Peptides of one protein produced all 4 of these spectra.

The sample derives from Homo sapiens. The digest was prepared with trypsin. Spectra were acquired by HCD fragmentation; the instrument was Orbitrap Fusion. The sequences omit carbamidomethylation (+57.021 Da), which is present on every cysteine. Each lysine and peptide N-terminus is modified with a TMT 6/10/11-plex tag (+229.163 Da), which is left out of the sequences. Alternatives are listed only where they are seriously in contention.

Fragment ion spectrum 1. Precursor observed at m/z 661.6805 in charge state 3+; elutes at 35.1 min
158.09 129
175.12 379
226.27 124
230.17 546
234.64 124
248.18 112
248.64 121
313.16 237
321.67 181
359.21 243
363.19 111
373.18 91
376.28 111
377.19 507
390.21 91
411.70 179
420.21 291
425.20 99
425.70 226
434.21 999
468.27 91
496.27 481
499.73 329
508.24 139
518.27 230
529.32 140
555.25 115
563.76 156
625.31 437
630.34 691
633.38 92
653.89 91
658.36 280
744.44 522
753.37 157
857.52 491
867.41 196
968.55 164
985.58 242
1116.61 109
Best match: EHEQNMQLLLQQSR
How sure: almost certain
Marked peaks:
158.09,y1-NH3
175.12,y1
230.17,intact tag
248.64,b2²⁺
313.16,b3²⁺
359.21,b1
373.18,y3-NH3
377.19,b4²⁺
390.21,y3
425.20,b5-H2O²⁺
425.70,b5-NH3²⁺
434.21,b5²⁺
468.27,a2
496.27,b2
499.73,b6²⁺
518.27,y4
555.25,b7-NH3²⁺
563.76,b7²⁺
625.31,b3
744.44,y6
753.37,b4
857.52,y7
968.55,y8-NH3
985.58,y8
1116.61,y9

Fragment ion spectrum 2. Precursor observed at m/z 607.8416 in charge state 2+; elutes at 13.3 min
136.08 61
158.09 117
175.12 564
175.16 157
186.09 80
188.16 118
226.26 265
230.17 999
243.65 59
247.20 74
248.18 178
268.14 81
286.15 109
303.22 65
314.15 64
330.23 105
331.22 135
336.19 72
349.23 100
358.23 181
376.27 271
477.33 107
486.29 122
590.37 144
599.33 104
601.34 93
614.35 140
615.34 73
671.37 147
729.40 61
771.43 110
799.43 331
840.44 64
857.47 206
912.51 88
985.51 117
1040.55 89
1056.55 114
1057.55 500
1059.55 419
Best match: QQQGQLQR
How sure: almost certain
Marked peaks:
158.09,y1-NH3
175.12,y1
230.17,intact tag
286.15,y2-NH3
314.15,internal QQG
330.23,a1
358.23,b1
486.29,b2
599.33,prec-NH3²⁺
601.34,y5
614.35,b3
671.37,b4
729.40,y6
771.43,a5
799.43,b5
840.44,y7-NH3
857.47,y7
912.51,b6

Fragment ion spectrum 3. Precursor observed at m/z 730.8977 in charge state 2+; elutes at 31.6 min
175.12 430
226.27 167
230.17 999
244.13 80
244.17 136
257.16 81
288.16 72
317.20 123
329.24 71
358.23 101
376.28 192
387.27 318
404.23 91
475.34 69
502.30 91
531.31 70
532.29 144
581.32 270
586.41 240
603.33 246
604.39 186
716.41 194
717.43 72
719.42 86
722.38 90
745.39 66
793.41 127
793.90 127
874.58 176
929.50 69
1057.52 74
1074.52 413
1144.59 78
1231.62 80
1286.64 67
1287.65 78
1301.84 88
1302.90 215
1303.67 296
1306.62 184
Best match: SSQALNEDIVR
How sure: almost certain
Marked peaks:
175.12,y1
230.17,intact tag
257.16,y2-NH3
317.20,b1
387.27,y3
404.23,b2
502.30,y4
532.29,b3
603.33,b4
716.41,b5
722.38,prec-NH3²⁺
745.39,y6
929.50,y8
1074.52,b8
1144.59,y10

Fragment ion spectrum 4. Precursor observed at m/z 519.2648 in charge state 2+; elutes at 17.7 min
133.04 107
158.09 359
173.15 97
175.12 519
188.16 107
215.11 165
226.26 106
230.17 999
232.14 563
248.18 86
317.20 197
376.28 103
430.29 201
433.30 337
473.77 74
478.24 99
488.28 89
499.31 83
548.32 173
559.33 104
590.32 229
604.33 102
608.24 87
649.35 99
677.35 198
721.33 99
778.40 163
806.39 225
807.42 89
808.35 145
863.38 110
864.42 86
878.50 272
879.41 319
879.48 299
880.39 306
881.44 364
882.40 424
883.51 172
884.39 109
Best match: SLCSEGR
How sure: almost certain
Marked peaks:
133.04,imm(C(cam))
158.09,y1-NH3
175.12,y1
215.11,y2-NH3
230.17,intact tag
232.14,y2
317.20,b1
430.29,b2
590.32,b3
608.24,y5
649.35,a4
677.35,b4
721.33,y6
778.40,a5
806.39,b5

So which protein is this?
Kinesin-like protein KIF7 (KIF7, Q2M1P5).

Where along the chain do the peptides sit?
QQQGQLQR (833-840), SSQALNEDIVR (963-973), EHEQNMQLLLQQSR (1159-1172), SLCSEGR (1227-1233).

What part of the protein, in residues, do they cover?
Covered residues: 40/1343 (3%).